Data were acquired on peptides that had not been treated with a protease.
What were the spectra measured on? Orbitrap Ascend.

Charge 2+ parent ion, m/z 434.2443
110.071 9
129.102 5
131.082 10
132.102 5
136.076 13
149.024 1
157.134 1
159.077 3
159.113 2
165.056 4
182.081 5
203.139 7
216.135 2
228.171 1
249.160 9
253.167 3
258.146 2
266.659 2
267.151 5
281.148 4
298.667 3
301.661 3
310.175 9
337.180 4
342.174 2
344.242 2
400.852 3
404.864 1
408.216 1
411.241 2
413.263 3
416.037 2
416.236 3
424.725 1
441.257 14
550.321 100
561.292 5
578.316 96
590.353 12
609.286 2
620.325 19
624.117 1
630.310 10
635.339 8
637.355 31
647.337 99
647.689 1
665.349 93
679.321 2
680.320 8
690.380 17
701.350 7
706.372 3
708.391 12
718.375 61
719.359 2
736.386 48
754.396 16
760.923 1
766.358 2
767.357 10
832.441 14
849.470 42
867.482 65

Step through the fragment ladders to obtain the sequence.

Neutral mass 866.474 Da (precursor m/z 434.2443, 2+).

We read the y series from the C-terminus, starting from water plus a proton (19.018):
y1 132.102: +113.084 = L/I
y2 203.139: +71.037 = A
y(n) 754.396: +551.257 = an open gap
Remainder from the last y ion to MH+: 113.09 = L/I

From the N-terminus, the b series, with one proton (1.007) as its origin:
b(n) 441.257: +440.250 = an open gap
b(n) 578.316: +137.059 = H
b(n) 665.349: +87.033 = S
b(n) 736.386: +71.037 = A
Last b ion to whole peptide (MH+, less water): 113.08 = L/I

From b 441.257, y 754.396 and the neutral mass: 327.16 = an open gap

Putting the steps together: L[327.16]HSAL. This is not a full sequence. Leu and Ile weigh the same, so both are written L.

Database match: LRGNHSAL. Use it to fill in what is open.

327.16: RGN, 327.166 by calculation
Peptide mass: 866.472 Da (calculated).

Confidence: 99%
Fragment ions: a5 550.32, b6-H2O 647.34, b5 578.32, b6 665.35, precursor 867.48, b7-H2O 718.38, b7 736.39, a6 637.36, y7 754.40, b4 441.26, a7 708.39, int SA-CO 131.08, imm. H 110.07, y2 203.14, y1 132.10, b5-NH3 561.29, b5-NH3++ 281.15, a4 413.26, b2-NH3 253.17, int SA 159.08, b7-NH3 719.36